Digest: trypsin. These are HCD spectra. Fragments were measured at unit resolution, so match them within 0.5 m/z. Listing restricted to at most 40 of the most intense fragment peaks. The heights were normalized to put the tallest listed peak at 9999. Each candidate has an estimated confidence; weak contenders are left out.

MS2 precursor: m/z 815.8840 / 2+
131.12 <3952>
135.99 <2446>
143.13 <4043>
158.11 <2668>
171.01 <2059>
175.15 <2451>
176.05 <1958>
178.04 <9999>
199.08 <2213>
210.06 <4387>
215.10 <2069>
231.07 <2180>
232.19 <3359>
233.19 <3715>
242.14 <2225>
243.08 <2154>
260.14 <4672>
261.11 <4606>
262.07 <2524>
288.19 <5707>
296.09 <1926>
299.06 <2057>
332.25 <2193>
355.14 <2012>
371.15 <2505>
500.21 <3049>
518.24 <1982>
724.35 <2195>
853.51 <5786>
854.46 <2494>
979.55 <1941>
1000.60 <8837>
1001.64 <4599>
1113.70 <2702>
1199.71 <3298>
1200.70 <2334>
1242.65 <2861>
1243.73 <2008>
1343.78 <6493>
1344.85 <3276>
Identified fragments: 175.15 is y1 +R, 232.19 is y2 +G, 724.35 is y6, 853.51 is y7 +E, 1000.60 is y8 +F, 1113.70 is y9 +L, 1242.65 is y10 +E, 1343.78 is y11 +T, 288.19 is b2 +TE(cam), 518.24 is b4 +TE, 158.11 is y1-NH3, 215.10 is y2-NH3, 371.15 is b3-H2O, 500.21 is b4-H2O, 260.14 is a2, 854.46 is y7 13C, 1001.64 is y8 13C, 1243.73 is y10 13C, 1344.85 is y11 13C
Call: TE(cam)TELFESYIEGR
Est. probability: 60%
Other possibilities: (cam)-TETELFESYIEGR (10%)
Precursor neutral mass: 1629.753 Da